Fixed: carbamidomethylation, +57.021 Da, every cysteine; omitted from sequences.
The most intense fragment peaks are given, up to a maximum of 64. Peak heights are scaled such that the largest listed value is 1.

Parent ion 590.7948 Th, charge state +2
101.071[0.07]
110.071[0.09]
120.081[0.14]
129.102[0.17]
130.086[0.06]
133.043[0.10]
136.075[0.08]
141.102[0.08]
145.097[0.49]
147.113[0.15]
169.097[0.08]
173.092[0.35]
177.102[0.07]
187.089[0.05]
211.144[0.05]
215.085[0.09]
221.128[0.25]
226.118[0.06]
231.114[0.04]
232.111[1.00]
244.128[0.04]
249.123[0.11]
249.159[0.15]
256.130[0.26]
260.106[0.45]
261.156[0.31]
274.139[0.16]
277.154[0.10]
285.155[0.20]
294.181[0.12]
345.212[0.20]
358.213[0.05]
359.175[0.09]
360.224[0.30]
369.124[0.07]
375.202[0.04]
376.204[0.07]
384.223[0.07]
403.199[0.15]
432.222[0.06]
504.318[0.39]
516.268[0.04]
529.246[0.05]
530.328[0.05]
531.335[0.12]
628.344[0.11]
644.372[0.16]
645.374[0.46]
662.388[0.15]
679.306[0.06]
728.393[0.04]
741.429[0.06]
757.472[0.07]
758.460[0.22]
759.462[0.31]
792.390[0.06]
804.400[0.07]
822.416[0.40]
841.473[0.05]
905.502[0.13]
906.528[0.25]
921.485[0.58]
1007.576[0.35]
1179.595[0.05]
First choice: CVVCGTPLFK
P(correct): 99%
Other contenders: none found
Mods: only the fixed ones | Share of listed intensity explained: 43% | Backbone bonds with an ion: 6 of 9 | Stretches of unproven order: C1-V2, G5-T6, P7-L8
Annotated peaks: 232.11 (a2); 921.49 (y8); 260.11 (b2); 822.42 (y7); 504.32 (y4); 256.13 (int. GTP); 129.10 (y1-H2O); 644.37 (y6-H2O); 403.20 (y7-NH3²⁺); 662.39 (y6); 147.11 (y1); 120.08 (immonium F); 294.18 (y2); 277.15 (y2-NH3); 133.04 (a1); 359.18 (b3); 804.40 (y7-H2O); 130.09 (y1-NH3); 358.21 (int. PLF)

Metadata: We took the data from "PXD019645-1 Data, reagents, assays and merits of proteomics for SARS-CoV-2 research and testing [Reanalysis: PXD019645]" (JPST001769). The protein sample was treated with trypsin for digestion. The measurements were made on Orbitrap Fusion Lumos.